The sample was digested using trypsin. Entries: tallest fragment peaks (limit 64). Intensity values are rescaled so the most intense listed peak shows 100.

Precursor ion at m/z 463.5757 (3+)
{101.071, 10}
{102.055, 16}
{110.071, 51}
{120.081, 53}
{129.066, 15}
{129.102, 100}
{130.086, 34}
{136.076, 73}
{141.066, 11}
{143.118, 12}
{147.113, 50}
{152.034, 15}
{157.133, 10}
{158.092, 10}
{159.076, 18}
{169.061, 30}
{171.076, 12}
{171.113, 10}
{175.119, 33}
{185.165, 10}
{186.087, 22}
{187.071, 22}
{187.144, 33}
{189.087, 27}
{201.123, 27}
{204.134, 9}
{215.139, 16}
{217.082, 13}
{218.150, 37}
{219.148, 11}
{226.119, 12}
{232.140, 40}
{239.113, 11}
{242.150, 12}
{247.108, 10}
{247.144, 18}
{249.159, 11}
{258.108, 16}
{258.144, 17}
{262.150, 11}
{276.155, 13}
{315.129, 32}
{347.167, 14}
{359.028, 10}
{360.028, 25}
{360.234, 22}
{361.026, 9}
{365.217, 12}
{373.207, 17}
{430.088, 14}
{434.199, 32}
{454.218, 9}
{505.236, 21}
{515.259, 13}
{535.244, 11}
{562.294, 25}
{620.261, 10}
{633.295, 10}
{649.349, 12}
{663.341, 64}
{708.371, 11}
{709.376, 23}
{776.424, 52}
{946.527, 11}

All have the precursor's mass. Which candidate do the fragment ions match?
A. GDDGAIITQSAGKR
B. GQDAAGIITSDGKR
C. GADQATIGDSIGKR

B fits best. b and y ions matched to peaks: 2 for A, 7 for B and 4 for C.

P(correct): 99%
Peak annotations: 175.119 -> y1; 360.234 -> y3; 562.294 -> y5; 663.341 -> y6; 776.424 -> y7; 946.527 -> y9; 186.087 -> b2; 169.061 -> b2-NH3; 708.371 -> b8-H2O; 158.092 -> a2; 101.071 -> imm(Q)